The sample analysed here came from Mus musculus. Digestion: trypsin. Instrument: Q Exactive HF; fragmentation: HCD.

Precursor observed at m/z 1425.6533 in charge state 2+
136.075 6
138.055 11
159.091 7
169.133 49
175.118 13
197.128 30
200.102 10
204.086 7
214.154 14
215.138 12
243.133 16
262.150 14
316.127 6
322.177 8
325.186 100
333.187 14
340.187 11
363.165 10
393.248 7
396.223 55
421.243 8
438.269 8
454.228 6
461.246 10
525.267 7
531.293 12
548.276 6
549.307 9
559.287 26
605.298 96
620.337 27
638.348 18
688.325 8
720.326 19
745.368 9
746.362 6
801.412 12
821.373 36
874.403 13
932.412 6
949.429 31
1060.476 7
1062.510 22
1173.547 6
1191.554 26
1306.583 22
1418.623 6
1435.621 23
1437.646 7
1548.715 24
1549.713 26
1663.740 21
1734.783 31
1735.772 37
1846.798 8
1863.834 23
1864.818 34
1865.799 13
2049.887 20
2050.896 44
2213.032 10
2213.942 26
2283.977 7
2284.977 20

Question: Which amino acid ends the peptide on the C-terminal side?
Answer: The residue is arginine (R).

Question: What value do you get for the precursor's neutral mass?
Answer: Multiplying (m/z − 1.00728) by 2 gives a neutral mass of 2849.292 Da.

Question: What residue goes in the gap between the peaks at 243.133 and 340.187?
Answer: The gap comes to 97.054. The residue that fits is proline (P), residue mass 97.053.

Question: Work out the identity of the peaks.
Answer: y1 +R at 175.12, y2 +S at 262.15, y3 +A at 333.19, y4 +Q at 461.25, y5 +S at 548.28, y6 +G at 605.30, y7 +D at 720.33, y8 +T at 821.37, y9 +Q at 949.43, y10 +L at 1062.51, y11 +E at 1191.55, y12 +D at 1306.58, y13 +E at 1435.62, y14 +L at 1548.72, y15 +D at 1663.74, y16 +A at 1734.78, y17++ +E at 932.41, y18 +W at 2049.89, y20 +AY at 2283.98, b2 +EL at 243.13, b3 +P at 340.19, b6 +VQA at 638.35, b7 +Y at 801.41, y11-H2O at 1173.55, y17-NH3 at 1846.80, b3-H2O at 322.18, b4-H2O at 421.24, b5-H2O at 549.31, b6-H2O at 620.34, a2 at 215.14, int. PV-CO at 169.13, int. PV at 197.13, int. QA at 200.10, int. WE at 316.13, int. PVQ at 325.19, int. QAY at 363.17, int. PVQA at 396.22, int. LPVQ at 438.27, int. PVQAY at 559.29, int. PVQAYW at 745.37, immonium Y at 136.08, immonium W at 159.09, y14 isotope at 1549.71, y16 isotope at 1735.77, y18 isotope at 2050.90

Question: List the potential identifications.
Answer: ELPVQAYWEADLEDELQTDGSQASR [almost certain, 99%]

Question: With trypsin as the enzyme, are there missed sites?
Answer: The peptide contains none.

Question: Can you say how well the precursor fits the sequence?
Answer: Using the theoretical m/z of 1425.6569, one obtains an error of -2.5 ppm.